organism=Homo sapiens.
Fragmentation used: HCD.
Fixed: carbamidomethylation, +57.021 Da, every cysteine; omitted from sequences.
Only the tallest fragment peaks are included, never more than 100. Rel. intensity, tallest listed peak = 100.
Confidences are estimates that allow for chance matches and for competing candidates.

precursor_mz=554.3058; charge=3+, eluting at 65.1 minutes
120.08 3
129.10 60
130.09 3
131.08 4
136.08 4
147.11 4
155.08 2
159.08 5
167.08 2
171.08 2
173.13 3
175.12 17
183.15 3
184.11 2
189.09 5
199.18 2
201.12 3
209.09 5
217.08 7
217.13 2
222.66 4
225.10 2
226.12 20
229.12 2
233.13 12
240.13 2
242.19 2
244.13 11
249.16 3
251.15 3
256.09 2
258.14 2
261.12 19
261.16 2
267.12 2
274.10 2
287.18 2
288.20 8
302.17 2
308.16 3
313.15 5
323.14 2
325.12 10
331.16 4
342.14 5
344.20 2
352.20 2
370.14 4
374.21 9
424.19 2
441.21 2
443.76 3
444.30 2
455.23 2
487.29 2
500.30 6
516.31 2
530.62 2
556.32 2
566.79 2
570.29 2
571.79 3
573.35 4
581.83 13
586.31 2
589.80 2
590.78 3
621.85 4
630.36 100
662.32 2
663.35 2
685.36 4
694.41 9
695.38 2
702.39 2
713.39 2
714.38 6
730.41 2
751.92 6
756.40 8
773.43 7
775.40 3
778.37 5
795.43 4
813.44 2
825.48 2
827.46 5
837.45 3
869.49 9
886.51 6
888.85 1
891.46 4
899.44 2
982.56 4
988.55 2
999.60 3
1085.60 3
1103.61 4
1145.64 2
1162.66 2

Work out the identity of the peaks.
y1 at 175.12, y3 at 444.30, y3^2 at 222.66, y4 at 573.35, y4^2 at 287.18, y5 at 702.39, y6 at 773.43, y7 at 886.51, y7^2 at 443.76, y8 at 999.60, y8^2 at 500.30, y9 at 1162.66, y9^2 at 581.83, y10^2 at 630.36, y11^2 at 694.41, y12^2 at 751.92, y13^2 at 795.43, y13^3 at 530.62, b2 at 159.08, b3 at 274.10, b6 at 662.32, b7 at 775.40, y4-NH3 at 556.32, y5-NH3 at 685.36, y6-NH3 at 756.40, y7-NH3 at 869.49, y8-NH3 at 982.56, y9-NH3 at 1145.64, y10-NH3^2 at 621.85, b3-H2O at 256.09, a2 at 131.08, internal PY-CO at 233.13, internal DK at 244.13, internal PY at 261.12, internal SDK-H2O at 313.15, internal SDK at 331.16, internal PYI at 374.21, internal PYIL at 487.29, imm Y at 136.08

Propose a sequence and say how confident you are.
ASDKPYILAEELRR (prob. 0.99)